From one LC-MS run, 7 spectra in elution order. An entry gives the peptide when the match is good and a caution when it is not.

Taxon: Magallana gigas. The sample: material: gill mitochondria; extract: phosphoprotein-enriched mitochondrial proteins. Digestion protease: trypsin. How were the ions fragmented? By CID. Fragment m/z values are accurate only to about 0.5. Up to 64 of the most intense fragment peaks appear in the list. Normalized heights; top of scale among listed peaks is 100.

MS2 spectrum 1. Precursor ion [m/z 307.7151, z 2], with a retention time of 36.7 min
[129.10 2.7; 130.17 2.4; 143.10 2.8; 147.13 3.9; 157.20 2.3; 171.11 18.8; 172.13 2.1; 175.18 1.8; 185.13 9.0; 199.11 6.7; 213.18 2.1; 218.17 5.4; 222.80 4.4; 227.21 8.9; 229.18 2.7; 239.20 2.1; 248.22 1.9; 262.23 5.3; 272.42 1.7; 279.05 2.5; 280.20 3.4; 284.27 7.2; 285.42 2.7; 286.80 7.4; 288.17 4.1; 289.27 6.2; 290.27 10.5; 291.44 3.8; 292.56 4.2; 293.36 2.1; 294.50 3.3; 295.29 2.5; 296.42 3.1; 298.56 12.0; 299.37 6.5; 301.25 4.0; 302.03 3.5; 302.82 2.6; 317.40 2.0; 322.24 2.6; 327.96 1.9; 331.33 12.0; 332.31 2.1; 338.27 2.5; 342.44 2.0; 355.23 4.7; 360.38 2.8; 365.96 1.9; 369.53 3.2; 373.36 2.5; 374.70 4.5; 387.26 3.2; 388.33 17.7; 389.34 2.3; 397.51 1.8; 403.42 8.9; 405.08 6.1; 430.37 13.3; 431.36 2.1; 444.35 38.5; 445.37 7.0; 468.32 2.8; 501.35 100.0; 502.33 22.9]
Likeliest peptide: not identified

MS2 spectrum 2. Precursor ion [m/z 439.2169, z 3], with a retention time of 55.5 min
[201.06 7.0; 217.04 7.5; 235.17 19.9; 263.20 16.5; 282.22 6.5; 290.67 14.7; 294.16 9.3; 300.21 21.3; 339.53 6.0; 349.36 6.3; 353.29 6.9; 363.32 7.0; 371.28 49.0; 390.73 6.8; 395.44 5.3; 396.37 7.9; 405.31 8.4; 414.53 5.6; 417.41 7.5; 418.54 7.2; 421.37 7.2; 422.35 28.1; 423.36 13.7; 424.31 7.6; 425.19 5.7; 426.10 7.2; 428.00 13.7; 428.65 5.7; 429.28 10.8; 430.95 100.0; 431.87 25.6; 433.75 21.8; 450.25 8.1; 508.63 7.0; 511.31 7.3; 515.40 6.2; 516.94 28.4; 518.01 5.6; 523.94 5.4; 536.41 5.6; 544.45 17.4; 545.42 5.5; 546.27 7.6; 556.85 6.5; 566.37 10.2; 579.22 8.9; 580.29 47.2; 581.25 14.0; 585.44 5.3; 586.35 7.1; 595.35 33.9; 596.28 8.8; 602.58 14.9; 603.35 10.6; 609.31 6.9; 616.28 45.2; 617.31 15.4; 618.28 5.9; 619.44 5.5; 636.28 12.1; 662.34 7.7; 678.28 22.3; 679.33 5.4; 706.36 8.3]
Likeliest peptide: no confident match

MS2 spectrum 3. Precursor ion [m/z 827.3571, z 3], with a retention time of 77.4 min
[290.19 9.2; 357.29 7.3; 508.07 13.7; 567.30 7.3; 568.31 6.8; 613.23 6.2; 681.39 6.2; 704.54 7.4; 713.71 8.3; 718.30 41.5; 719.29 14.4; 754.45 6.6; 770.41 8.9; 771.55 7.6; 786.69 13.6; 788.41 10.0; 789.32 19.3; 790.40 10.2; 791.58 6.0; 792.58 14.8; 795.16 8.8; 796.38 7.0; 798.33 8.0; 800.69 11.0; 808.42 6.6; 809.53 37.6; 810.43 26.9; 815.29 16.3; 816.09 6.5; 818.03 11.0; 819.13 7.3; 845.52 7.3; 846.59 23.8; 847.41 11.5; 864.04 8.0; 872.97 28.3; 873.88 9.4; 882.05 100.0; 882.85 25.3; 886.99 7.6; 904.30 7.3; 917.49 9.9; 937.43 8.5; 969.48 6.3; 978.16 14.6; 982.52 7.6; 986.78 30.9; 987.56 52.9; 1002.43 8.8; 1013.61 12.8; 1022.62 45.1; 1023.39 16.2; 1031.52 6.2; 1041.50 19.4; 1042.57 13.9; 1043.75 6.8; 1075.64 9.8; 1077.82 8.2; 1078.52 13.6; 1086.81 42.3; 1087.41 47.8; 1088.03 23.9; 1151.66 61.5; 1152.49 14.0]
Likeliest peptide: TTNGDNALTEGTEEEKAPIAEEC(cam) via the M+1 peak (30%); else KDESASGNQAEGENDQGKEEETK (5%); else other (65%)
Fragment ions (top candidate): y4 = 508.07 | y6 = 718.30 | y6 iso1 = 719.29 | b8-NH3 = 770.41 | y7 = 789.32 | y7 iso1 = 790.40 | y8 = 917.49 | b19++ = 986.78 | b21++ = 1086.81

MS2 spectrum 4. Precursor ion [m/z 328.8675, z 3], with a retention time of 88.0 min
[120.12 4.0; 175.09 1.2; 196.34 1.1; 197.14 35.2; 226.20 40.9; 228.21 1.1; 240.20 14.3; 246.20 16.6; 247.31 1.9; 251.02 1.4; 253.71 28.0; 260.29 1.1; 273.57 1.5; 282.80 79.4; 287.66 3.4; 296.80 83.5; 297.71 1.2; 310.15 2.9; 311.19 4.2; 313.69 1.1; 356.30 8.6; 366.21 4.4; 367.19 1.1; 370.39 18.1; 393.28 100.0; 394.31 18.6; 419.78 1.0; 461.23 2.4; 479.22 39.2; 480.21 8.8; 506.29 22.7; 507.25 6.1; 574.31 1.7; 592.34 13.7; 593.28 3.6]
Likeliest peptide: GPLPINFVK (45%); else other (55%)
Fragment ions: F immonium = 120.12 | y3++ = 197.14 | y2 = 246.20 | b6-H2O++ = 287.66 | b6++ = 296.80 | b7++ = 370.39 | y3 = 393.28 | y3 iso1 = 394.31 | b6 = 592.34 | b6 iso1 = 593.28

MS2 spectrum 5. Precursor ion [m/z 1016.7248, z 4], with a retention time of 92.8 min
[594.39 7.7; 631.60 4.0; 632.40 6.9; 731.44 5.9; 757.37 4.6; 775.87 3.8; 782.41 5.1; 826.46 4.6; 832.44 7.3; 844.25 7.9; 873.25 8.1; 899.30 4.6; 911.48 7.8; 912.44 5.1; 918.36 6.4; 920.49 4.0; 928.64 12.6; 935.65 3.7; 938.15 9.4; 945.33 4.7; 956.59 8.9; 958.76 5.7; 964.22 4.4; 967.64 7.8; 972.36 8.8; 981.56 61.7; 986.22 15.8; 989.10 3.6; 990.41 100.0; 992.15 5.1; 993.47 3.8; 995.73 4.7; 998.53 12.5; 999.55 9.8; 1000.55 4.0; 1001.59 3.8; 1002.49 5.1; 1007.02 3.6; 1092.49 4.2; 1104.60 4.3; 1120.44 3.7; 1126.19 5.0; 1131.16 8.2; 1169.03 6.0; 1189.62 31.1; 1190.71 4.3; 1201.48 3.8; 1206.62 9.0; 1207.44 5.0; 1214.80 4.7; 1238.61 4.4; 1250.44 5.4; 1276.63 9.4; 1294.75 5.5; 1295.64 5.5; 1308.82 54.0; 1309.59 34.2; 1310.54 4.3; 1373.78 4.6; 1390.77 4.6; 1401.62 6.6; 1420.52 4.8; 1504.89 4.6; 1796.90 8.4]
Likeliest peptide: unassigned

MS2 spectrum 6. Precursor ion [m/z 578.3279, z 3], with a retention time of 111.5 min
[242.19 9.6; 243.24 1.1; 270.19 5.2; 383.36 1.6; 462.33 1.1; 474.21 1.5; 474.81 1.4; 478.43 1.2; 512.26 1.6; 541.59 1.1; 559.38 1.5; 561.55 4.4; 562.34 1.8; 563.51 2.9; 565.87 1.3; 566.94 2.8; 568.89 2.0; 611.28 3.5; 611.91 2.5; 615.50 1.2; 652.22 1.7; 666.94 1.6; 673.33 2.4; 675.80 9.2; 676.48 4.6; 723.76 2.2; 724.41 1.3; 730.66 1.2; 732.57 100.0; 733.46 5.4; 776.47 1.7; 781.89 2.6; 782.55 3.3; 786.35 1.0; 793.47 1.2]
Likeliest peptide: LRNARYTNEIELLK (60%); else other (40%)
Fragment ions: a2 or y2-H2O = 242.19 | b2 = 270.19 | b5 = 611.28 | y11++ = 675.80 | y12++ = 732.57

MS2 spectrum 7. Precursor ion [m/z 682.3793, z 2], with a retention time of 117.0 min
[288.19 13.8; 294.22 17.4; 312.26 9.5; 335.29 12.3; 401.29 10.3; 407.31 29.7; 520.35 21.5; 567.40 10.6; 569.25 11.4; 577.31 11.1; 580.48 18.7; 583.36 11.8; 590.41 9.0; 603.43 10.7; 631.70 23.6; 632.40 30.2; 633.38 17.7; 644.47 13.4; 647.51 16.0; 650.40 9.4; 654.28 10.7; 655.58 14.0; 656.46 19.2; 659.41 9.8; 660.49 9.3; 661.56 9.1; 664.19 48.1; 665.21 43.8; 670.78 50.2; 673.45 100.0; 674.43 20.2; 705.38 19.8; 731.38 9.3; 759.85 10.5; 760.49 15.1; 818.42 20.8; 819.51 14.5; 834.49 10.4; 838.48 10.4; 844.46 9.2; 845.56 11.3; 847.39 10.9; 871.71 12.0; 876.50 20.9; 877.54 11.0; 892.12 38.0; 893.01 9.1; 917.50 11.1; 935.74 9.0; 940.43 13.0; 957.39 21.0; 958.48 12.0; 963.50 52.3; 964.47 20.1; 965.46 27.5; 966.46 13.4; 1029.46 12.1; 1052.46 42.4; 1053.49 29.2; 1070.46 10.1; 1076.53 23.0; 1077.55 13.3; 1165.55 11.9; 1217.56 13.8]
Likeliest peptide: TGELSNELILFK (98%)
Explained intensity: 41%
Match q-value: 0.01
Fragment ions: b3 = 288.19 | y2 = 294.22 | b4 = 401.29 | y3 = 407.31 | y4 = 520.35 | y10++ = 603.43 | y5 = 633.38 | prec-H2O++ = 673.45 | b7 = 731.38 | b8 = 844.46 | y7 = 876.50 | y7 iso1 = 877.54 | b9-NH3 = 940.43 | b9 = 957.39 | b9 iso1 = 958.48 | y8 = 963.50 | y8 iso1 = 964.47 | b10-H2O = 1052.46 | b10 = 1070.46 | y9 = 1076.53 | y9 iso1 = 1077.55 | b11 = 1217.56